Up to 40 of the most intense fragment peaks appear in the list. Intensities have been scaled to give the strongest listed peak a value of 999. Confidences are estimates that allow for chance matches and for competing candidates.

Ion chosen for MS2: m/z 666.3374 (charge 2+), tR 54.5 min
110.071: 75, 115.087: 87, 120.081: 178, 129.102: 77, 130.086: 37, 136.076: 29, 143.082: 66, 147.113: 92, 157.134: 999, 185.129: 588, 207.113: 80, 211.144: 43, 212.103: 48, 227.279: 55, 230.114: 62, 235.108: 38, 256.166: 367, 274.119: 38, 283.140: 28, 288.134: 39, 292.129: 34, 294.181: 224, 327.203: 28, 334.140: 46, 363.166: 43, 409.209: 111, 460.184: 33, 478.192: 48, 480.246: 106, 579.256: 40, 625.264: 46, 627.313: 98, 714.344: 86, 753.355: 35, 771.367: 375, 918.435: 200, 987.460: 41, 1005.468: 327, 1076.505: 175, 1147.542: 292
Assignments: 147.11: y1, 294.18: y2, 409.21: y3, 480.25: y4, 627.31: y5, 714.34: y6, 771.37: y7, 918.44: y8, 1005.47: y9, 1076.51: y10, 1147.54: y11, 185.13: b2, 256.17: b3, 327.20: b4, 129.10: y1-H2O, 130.09: y1-NH3, 753.36: y7-H2O, 987.46: y9-H2O, 157.13: a2, 115.09: internal AA-CO, 143.08: internal AA, 207.11: internal SF-CO, 212.10: internal AAS-H2O, 230.11: internal AAS, 235.11: internal SF, 274.12: internal SFG-H2O, 292.13: internal SFG, 334.14: internal FAD, 363.17: internal ASFG, 120.08: imm. F
Leading candidate: AIAASFGSFADFK
Conf.: confident
PTMs: none | Molecular formula: C63H90N14O18 | Error: +3.4 ppm | Matched intensity: 92% | Cleavages seen: 11 of 12 | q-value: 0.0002 | Measured neutral mass: 1330.660 Da | Order not fixed by the main ion series: A1-I2

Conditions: Protease for the digest: trypsin. Fragmentation | HCD.